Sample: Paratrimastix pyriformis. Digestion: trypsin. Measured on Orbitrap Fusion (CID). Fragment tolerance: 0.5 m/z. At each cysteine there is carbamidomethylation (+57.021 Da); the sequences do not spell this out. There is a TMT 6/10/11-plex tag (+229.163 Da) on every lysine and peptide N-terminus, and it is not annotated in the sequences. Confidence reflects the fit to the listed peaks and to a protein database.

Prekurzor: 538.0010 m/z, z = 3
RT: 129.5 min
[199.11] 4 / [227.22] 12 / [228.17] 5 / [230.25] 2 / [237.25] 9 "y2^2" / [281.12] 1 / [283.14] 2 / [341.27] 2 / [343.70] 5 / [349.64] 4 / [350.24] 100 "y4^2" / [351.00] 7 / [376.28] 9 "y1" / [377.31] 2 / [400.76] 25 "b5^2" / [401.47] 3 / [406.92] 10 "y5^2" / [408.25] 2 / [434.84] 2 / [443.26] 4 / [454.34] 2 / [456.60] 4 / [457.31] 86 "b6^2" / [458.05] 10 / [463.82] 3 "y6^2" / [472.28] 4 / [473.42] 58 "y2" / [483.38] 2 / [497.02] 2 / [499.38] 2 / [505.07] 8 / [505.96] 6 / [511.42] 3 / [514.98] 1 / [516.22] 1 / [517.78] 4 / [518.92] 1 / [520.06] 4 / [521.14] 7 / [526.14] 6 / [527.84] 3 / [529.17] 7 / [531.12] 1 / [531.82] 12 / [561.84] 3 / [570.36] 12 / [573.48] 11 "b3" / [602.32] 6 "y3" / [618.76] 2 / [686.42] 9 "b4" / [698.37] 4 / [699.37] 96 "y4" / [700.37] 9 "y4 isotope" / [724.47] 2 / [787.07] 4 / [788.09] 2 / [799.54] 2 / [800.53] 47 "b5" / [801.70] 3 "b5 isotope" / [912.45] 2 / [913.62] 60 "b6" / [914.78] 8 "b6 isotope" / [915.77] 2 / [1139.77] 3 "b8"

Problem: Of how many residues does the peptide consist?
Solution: 10 residues.

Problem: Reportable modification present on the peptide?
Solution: No, nothing to report.

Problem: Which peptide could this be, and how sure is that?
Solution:
#1 FPVINLPEPK [0.99]

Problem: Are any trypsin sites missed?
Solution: No site was missed.